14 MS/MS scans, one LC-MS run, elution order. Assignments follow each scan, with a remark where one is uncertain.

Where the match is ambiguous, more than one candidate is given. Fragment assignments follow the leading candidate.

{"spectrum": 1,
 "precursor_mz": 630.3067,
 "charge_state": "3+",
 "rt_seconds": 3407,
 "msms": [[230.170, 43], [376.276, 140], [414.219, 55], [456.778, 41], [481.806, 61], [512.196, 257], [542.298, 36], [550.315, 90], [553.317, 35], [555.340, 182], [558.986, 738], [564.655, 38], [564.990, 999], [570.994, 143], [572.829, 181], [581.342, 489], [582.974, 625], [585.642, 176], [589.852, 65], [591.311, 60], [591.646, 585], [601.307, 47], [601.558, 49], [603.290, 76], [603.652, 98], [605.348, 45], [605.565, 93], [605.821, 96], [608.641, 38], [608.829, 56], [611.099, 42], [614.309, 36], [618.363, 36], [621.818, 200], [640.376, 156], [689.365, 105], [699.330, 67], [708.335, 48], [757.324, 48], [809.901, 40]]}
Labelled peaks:
- y1, 376.276
- y3, 605.348
- y4++, 481.806
- y5++, 555.340
- y7++, 689.365
- b2, 512.196
- b8++, 757.324
- y6-H3PO4++, 589.852
- y7-H3PO4++, 640.376
- b2-H3PO4, 414.219
- b8-H3PO4++, 708.335
- cleaved tag, 230.170
Match: (tmt)-S(ph)DTS(ph)FK(tmt)NDK(tmt)
Assignment confidence: fairly confident
Other contenders: nothing close
Calculated monoisotopic mass: 1887.8989 Da
Backbone bonds with an ion: 5 of 8
From protein: Nuclear polyadenylated RNA-binding protein NAB2, putative (PF3D7_0623100, C6KT67)

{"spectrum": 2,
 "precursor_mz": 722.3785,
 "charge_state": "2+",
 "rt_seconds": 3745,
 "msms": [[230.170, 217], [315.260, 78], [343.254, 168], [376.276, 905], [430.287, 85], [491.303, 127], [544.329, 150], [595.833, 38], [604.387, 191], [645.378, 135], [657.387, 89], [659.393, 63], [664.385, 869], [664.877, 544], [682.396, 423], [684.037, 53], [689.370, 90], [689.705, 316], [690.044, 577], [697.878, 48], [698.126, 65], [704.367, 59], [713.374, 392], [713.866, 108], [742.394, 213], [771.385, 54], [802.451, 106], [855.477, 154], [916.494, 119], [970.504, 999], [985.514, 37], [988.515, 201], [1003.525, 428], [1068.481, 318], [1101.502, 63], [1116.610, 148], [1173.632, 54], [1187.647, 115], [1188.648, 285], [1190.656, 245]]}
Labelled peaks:
- y1, 376.276
- y2, 491.303
- y3, 604.387
- y4, 771.385
- y7, 1101.502
- b1, 343.254
- b2, 430.287
- b3, 544.329
- b7, 1068.481
- y5-H3PO4, 802.451
- y6-H3PO4, 916.494
- y7-H3PO4, 1003.525
- b5-H3PO4, 742.394
- b6-H3PO4, 855.477
- b7-H3PO4, 970.504
- a1, 315.260
- p-H2O++, 713.374
- p-NH3++, 713.866
- cleaved tag, 230.170
Match: (tmt)-LSNES(ph)IDK(tmt)
Assignment confidence: confident
Other contenders: nothing close
Calculated monoisotopic mass: 1442.7424 Da
Backbone bonds with an ion: 7 of 7
From protein: Uncharacterized protein (PF3D7_1026600, Q8IJD6)

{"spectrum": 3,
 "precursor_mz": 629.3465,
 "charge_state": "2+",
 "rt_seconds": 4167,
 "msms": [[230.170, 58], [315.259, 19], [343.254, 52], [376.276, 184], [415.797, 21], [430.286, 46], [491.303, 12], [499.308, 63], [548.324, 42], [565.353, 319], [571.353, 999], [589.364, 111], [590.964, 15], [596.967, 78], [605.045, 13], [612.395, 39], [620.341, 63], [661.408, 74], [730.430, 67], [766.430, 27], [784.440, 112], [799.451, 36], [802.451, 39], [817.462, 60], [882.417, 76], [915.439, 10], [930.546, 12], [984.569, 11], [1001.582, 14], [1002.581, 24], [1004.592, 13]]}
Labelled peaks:
- y1, 376.276
- y2, 491.303
- y3, 548.324
- y4, 661.408
- y6, 915.439
- b1, 343.254
- b2, 430.286
- b6, 882.417
- y5-H3PO4, 730.430
- y6-H3PO4, 817.462
- b3-H3PO4, 499.308
- b4-H3PO4, 612.395
- b6-H3PO4, 784.440
- a1, 315.259
- p-H2O++, 620.341
- cleaved tag, 230.170
Match: (tmt)-ISS(ph)LGDK(tmt)
Assignment confidence: confident
Other contenders: nothing close
Calculated monoisotopic mass: 1256.6783 Da
Backbone bonds with an ion: 6 of 6
From protein: Uncharacterized protein (PF3D7_1327300, A0A5K1K8E0)

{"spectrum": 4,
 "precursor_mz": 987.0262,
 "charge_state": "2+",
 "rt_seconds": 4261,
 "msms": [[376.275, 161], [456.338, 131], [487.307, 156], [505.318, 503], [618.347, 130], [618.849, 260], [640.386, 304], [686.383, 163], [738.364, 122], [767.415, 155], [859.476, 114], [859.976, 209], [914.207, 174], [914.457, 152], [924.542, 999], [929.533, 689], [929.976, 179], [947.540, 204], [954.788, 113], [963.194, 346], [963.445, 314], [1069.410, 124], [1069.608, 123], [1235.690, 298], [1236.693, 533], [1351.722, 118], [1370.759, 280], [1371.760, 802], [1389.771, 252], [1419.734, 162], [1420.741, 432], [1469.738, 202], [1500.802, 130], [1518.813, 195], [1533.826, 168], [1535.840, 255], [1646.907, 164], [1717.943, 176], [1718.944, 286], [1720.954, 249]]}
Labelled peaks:
- y1, 376.275
- y2, 505.318
- y6, 1235.690
- y6++, 618.347
- b2, 456.338
- b4, 738.364
- y2-H2O, 487.307
- y8-H3PO4, 1419.734
- b4-H3PO4, 640.386
- b8-H3PO4, 1370.759
Match: (tmt)-LLS(ph)DK(tmt)EEDEK(tmt)
Assignment confidence: fairly confident
Other contenders: nothing close
Calculated monoisotopic mass: 1972.0374 Da
Backbone bonds with an ion: 4 of 9
From protein: RNA-binding protein, putative (PF3D7_0416000, Q8I1S7)

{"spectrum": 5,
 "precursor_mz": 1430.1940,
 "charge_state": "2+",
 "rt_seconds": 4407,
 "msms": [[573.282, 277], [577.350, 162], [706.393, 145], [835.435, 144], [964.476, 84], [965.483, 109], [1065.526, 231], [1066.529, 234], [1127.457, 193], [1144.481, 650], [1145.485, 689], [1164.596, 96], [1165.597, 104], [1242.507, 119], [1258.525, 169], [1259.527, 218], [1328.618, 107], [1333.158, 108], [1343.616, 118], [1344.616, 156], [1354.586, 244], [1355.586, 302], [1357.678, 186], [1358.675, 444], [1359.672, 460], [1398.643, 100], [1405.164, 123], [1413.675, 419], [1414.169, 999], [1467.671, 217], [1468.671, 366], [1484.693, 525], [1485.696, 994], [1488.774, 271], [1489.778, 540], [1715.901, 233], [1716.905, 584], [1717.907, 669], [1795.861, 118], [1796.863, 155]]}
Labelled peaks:
- y3, 577.350
- y4, 706.393
- y5, 835.435
- y6, 964.476
- y7, 1065.526
- y8, 1164.596
- y11, 1488.774
- y13, 1715.901
- b3, 573.282
- b8, 1144.481
- b9, 1258.525
- b11, 1484.693
- y10-H2O, 1357.678
- y10-NH3, 1358.675
- b8-NH3, 1127.457
- b10-NH3, 1354.586
- b11-NH3, 1467.671
- y7 isotope, 1066.529
- b8 isotope, 1145.485
- y8 isotope, 1165.597
- b9 isotope, 1259.527
- b10-NH3 isotope, 1355.586
- y10-NH3 isotope, 1359.672
- b11-NH3 isotope, 1468.671
Match: (tmt)-NNDNNNNDNILPNVTEEESNK(tmt)
Assignment confidence: confident
Other contenders: nothing close
Calculated monoisotopic mass: 2858.3684 Da
Backbone bonds with an ion: 11 of 20
From protein: Uncharacterized protein (PF3D7_0918700, Q8I2W6)

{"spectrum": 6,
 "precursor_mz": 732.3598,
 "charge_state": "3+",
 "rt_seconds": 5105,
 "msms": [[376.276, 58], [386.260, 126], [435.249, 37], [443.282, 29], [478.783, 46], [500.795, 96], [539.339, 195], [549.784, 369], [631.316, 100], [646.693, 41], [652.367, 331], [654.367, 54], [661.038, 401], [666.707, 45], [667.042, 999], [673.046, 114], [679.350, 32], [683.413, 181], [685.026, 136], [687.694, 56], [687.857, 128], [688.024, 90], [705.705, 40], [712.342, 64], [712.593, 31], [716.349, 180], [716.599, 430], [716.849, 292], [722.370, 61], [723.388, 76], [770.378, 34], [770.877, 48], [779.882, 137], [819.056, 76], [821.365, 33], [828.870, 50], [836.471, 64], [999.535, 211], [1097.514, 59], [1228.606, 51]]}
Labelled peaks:
- y1, 376.276
- y2, 539.339
- y3, 654.367
- y4, 821.365
- y6, 1097.514
- b3++, 435.249
- b5++, 549.784
- b6++, 631.316
- b7++, 687.857
- b9++, 828.870
- y4-H3PO4, 723.388
- y5-H3PO4, 836.471
- y6-H3PO4, 999.535
- y8-H3PO4, 1228.606
- b3-H3PO4++, 386.260
- b4-H3PO4++, 443.282
- b5-H3PO4++, 500.795
- b7-NH3++, 679.350
- b8-H3PO4++, 722.370
- b9-H3PO4++, 779.882
Match: (tmt)-K(tmt)TT(ph)NDYLS(ph)DYK(tmt)
Assignment confidence: leaning
Other contenders: (tmt)-K(tmt)T(ph)TNDYLS(ph)DYK(tmt) - doubtful
The site of the modification is ambiguous.
From protein: Uncharacterized protein (PF3D7_1138700, Q8IHX8)

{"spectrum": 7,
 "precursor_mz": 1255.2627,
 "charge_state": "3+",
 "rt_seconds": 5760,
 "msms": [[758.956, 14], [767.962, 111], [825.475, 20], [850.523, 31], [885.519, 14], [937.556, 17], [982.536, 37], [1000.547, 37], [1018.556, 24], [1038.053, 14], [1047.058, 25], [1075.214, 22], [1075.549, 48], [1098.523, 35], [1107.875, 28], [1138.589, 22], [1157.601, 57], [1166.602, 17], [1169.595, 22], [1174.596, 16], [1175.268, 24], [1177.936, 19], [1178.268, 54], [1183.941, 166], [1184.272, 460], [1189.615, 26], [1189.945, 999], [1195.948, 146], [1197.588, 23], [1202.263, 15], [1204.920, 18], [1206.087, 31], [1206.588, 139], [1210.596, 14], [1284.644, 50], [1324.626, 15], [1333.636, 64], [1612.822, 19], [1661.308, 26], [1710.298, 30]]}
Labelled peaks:
- y5, 850.523
- y6, 937.556
- y11++, 767.962
- y12++, 825.475
- y15++, 982.536
- y16++, 1047.058
- y20++, 1333.636
- y24++, 1710.298
- b5, 1098.523
- y11-H2O++, 758.956
- y16-H2O++, 1038.053
- y18-H3PO4++, 1138.589
- y20-H3PO4++, 1284.644
- y20-H2O++, 1324.626
- y24-H3PO4++, 1661.308
- b4-H3PO4, 885.519
- b5-H3PO4, 1000.547
Match: (tmt)-DNK(tmt)S(ph)DYENS(ph)EANEDNIRITSPYLTK(tmt)
Assignment confidence: fairly confident
Other contenders: nothing close
Calculated monoisotopic mass: 3762.7635 Da
Backbone bonds with an ion: 8 of 24
From protein: DNA-directed RNA polymerases I, II, and III subunit RPABC2, putative (PF3D7_0303300, O77315)

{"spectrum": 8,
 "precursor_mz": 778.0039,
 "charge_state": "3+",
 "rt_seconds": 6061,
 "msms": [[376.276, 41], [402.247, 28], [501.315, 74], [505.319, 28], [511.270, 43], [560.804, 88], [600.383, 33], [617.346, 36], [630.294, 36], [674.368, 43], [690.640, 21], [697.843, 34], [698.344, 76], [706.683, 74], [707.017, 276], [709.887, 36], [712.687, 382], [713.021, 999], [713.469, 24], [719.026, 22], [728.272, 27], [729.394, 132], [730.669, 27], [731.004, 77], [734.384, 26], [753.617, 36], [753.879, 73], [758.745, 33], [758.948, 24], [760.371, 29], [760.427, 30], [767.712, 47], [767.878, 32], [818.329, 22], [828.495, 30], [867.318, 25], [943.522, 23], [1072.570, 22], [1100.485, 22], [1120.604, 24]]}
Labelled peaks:
- y3, 402.247
- y4, 501.315
- y5, 600.383
- y6, 713.469
- y7, 828.495
- y8, 943.522
- y9, 1072.570
- b4, 728.272
- y13-H3PO4++, 753.879
- b4-H3PO4, 630.294
Match: (tmt)-DTS(ph)DIS(ph)HDEDDLVVINR
Assignment confidence: tentative
Other contenders: (tmt)-DT(ph)SDIS(ph)HDEDDLVVINR - doubtful
The site of the modification is ambiguous.
From protein: t-SNARE coiled-coil homology domain-containing protein (PF3D7_1407200, Q8IM22)

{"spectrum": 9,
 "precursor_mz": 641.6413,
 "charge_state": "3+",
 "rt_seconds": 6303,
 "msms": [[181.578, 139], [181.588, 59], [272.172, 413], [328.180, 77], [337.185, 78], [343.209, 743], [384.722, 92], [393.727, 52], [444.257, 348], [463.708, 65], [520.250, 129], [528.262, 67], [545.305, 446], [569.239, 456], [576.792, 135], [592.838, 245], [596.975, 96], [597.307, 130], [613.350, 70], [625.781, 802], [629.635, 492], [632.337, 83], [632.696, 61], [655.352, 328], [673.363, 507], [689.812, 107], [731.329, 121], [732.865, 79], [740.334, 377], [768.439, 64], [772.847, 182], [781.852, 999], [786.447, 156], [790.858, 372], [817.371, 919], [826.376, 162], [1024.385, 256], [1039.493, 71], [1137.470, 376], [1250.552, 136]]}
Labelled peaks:
- y2, 272.172
- y3, 343.209
- y4, 444.257
- y5, 545.305
- y6, 673.363
- y6++, 337.185
- y7, 786.447
- y7++, 393.727
- b6, 1024.385
- b7, 1137.470
- b8, 1250.552
- y6-H2O, 655.352
- y6-H2O++, 328.180
- y7-H2O, 768.439
- y7-H2O++, 384.722
Match: (tmt)-Y(ph)YSADDLLQTTAPR
Assignment confidence: fairly confident
Other contenders: nothing close
Calculated monoisotopic mass: 1921.9026 Da
Backbone bonds with an ion: 7 of 13
From protein: At4g15545-like C-terminal domain-containing protein (PF3D7_0914400, Q8I308)

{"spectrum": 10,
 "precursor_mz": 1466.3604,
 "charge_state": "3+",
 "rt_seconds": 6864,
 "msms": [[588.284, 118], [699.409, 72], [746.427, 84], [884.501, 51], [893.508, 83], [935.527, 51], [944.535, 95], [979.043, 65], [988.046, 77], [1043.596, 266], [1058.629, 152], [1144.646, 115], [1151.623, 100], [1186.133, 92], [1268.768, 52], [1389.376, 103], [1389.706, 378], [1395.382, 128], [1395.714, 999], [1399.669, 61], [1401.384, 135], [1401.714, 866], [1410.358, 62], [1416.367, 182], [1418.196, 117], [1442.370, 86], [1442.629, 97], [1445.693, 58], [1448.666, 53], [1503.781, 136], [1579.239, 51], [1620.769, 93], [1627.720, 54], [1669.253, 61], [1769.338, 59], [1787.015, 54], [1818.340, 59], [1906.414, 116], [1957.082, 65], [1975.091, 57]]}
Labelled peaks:
- y5, 746.427
- y8, 1043.596
- y9, 1144.646
- y12, 1503.781
- b3, 588.284
- b5, 1058.629
- b7, 1268.768
- b8++, 699.409
- b12-H3PO4++, 884.501
Match: (tmt)-ENDK(tmt)LPLES(ph)STITS(ph)PTESGSSDTEETPSISEGPK(tmt)
Assignment confidence: doubtful
Other contenders: (tmt)-ENDK(tmt)LPLESS(ph)TITS(ph)PTESGSSDTEETPSISEGPK(tmt) - doubtful; (tmt)-ENDK(tmt)LPLESSTITS(ph)PTESGS(ph)SDTEETPSISEGPK(tmt) - doubtful; (tmt)-ENDK(tmt)LPLESSTITS(ph)PTES(ph)GSSDTEETPSISEGPK(tmt) - doubtful
The site of the modification is ambiguous.

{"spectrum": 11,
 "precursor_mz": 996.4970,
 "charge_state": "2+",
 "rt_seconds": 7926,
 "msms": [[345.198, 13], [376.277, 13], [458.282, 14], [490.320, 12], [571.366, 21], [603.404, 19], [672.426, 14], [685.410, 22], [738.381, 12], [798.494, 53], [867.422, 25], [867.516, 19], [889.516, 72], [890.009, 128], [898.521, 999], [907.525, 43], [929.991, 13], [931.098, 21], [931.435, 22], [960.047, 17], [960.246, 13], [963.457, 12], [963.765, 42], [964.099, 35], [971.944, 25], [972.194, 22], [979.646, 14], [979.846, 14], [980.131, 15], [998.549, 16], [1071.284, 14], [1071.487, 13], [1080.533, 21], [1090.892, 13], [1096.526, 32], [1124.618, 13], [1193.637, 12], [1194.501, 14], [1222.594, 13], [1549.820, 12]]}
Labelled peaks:
- y1, 376.277
- y2, 490.320
- y3, 603.404
- y7, 1194.501
- b1, 345.198
- b2, 458.282
- b3, 571.366
- b4, 685.410
- b5, 798.494
- b8, 1222.594
- y4-H3PO4, 672.426
- y7-H3PO4, 1096.526
- y11-H3PO4, 1549.820
- b6-H3PO4, 867.516
- b8-H3PO4, 1124.618
Match: (tmt)-DILNLS(ph)QES(ph)LNK(tmt)
Assignment confidence: fairly confident
Other contenders: nothing close
Calculated monoisotopic mass: 1990.9783 Da
Backbone bonds with an ion: 9 of 11
From protein: AP2 domain transcription factor, putative (PF3D7_1107800, Q8IIS4)

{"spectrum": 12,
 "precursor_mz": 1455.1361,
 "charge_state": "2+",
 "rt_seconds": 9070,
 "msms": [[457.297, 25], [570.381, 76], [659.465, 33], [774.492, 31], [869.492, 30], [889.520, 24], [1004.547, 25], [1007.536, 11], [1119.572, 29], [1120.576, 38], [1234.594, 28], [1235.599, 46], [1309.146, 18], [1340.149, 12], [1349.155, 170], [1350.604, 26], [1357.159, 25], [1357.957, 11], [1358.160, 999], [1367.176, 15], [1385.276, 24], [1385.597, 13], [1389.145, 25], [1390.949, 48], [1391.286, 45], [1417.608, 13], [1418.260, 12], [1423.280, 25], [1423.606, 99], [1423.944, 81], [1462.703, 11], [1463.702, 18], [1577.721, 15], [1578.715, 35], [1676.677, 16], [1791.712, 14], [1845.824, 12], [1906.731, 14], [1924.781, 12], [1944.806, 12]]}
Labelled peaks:
- y4, 659.465
- y5, 774.492
- y6, 889.520
- y7, 1004.547
- y8, 1119.572
- y9, 1234.594
- y11, 1462.703
- b2, 457.297
- b3, 570.381
- b6, 869.492
- y8 isotope, 1120.576
- y11 isotope, 1463.702
Match: (tmt)-NILPSDS(ph)S(ph)EDLDDDDDDLGLK(tmt)
Assignment confidence: leaning
Other contenders: nothing close

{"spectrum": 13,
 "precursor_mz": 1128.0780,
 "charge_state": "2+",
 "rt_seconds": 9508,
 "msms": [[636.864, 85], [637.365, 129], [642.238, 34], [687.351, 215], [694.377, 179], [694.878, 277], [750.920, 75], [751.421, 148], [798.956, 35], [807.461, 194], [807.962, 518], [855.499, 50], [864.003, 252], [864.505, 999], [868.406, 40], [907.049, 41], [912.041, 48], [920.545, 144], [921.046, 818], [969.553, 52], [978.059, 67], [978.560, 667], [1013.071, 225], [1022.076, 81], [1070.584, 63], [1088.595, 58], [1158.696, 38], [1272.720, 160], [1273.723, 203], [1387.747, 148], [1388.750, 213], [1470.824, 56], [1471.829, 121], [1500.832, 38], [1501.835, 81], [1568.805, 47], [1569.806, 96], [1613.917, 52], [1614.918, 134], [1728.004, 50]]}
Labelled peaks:
- y5, 642.238
- y7, 868.406
- y11, 1568.805
- b4, 687.351
- b7, 1272.720
- b7++, 636.864
- b8, 1387.747
- b8++, 694.377
- b9, 1500.832
- b9++, 750.920
- b10, 1613.917
- b10++, 807.461
- b11++, 864.003
- b12++, 920.545
- b13++, 978.059
- y11-H3PO4, 1470.824
- b13-NH3++, 969.553
- b7++ isotope, 637.365
- b8++ isotope, 694.878
- b7 isotope, 1273.723
- b8 isotope, 1388.750
Match: (tmt)-ENVDK(tmt)LDDLLLIDS(ph)D
Assignment confidence: confident
Other contenders: nothing close
Calculated monoisotopic mass: 2254.1387 Da
Backbone bonds with an ion: 8 of 14
From protein: CCR4-associated factor 16, putative (PF3D7_1434000, Q8ILC3)

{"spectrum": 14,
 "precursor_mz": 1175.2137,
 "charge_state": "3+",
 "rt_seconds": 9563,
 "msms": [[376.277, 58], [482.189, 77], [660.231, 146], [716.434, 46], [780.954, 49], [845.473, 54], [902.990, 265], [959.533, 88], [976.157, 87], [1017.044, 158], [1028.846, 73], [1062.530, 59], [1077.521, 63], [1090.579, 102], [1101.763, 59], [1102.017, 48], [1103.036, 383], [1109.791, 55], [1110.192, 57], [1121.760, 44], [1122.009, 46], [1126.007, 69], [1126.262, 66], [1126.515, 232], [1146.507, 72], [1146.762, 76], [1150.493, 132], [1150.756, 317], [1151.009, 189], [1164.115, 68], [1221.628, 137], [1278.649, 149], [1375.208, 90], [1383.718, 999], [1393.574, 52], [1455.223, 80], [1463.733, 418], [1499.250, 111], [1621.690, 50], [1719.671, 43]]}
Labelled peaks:
- y1, 376.277
- y8++, 716.434
- y9++, 780.954
- y10++, 845.473
- y11++, 902.990
- y12++, 959.533
- y13++, 1017.044
- y14++, 1090.579
- y15++, 1164.115
- y16++, 1221.628
- y17++, 1278.649
- y19++, 1383.718
- y20++, 1463.733
- y21++, 1499.250
- b14, 1719.671
- y19-NH3++, 1375.208
- y20-NH3++, 1455.223
- b6-H3PO4, 660.231
- b12-H3PO4, 1393.574
- b14-H3PO4, 1621.690
Match: (ac)-SETS(ph)AC(cam)PLNDFFDIDEENNLDEIK(tmt)K(tmt)
Assignment confidence: tentative
Other contenders: (ac)-S(ph)ETSAC(cam)PLNDFFDIDEENNLDEIK(tmt)K(tmt) - doubtful; (ac)-SET(ph)SAC(cam)PLNDFFDIDEENNLDEIK(tmt)K(tmt) - doubtful
The site of the modification is ambiguous.

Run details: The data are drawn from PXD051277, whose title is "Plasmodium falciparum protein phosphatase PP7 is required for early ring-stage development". The sample was prepared from Plasmodium falciparum 3D7. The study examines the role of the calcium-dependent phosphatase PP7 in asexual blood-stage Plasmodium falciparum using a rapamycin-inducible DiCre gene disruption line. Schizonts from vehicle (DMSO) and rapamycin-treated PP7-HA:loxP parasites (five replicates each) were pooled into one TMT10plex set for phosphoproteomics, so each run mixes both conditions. Saponin-lysed schizont pellets, urea lysis, LysC/trypsin digestion, TMT10plex labelling and pooling, SMOAC (TiO2 then Fe-NTA) phosphopeptide enrichment, basic reversed-phase fractionation; Orbitrap Eclipse with HCD MS2 or SPS-MS3 acquisition. Conditions of this sample: strain: 3D7 DiCre PP7-HA:loxP; material: schizonts (saponin-lysed parasite pellet); medium: RPMI 1640 with Albumax II in human erythrocytes; extract: SMOAC phosphopeptide enrichment, basic reversed-phase fractionation; tmt channels: vehicle (DMSO) vs rapamycin-induced PP7 disruption, 5 each; fraction: fraction 4. Proteolysis was carried out with trypsin. Instrument and fragmentation method: Orbitrap Eclipse, CID.